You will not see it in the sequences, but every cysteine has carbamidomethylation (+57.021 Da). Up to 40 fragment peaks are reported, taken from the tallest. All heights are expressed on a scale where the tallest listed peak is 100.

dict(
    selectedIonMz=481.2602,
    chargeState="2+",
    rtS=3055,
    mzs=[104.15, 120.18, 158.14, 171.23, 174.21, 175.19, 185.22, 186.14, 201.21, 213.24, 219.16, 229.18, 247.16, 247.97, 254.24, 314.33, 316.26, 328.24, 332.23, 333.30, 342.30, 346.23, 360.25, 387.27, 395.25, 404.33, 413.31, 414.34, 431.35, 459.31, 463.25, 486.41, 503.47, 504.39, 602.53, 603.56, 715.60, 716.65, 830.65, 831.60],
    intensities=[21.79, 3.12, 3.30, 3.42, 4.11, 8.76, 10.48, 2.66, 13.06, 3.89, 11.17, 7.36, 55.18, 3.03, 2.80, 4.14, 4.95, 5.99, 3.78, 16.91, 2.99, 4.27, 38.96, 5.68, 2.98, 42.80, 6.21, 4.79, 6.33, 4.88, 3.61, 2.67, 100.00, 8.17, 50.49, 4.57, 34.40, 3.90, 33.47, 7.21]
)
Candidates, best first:
1. MDLVVAGTR (confident)
Matched intensity: 82%
Bond coverage: 7 of 8
Source protein: Polyribonucleotide nucleotidyltransferase (pnp, Q9RSR1)
Location: 173-181
Neutral mass: 960.506 Da
Order taken from the database: G7-T8
Assigned peaks: y1 = 175.19 | y3 = 333.30 | y4 = 404.33 | y5 = 503.47 | y6 = 602.53 | y7 = 715.60 | y8 = 830.65 | b2 = 247.16 | b3 = 360.25 | b4 = 459.31 | y1-17 = 158.14 | y3-17 = 316.26 | y4-17 = 387.27 | y5-17 = 486.41 | b2-18 = 229.18 | b3-18 = 342.30 | a2 = 219.16 | a3 = 332.23 | a4 = 431.35 | y5 M+1 = 504.39 | y6 M+1 = 603.56 | y7 M+1 = 716.65 | y8 M+1 = 831.60

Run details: The sample analysed here came from Deinococcus radiodurans R1 = ATCC 13939 = DSM 20539. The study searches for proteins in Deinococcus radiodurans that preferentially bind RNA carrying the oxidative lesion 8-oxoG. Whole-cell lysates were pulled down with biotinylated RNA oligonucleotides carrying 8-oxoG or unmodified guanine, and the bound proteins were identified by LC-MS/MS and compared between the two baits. Sample details: strain: R1 (ATCC 13939); material: whole-cell lysate; genotype: wild type; treatment: 8-oxoG-modified RNA bait; medium: TGY; time: harvested at OD600 0.8; extract: RNA affinity pull-down eluate. The protein sample was treated with trypsin for digestion. The method of fragmentation was HCD. Low-resolution MS/MS; allow 0.5 m/z on fragment masses.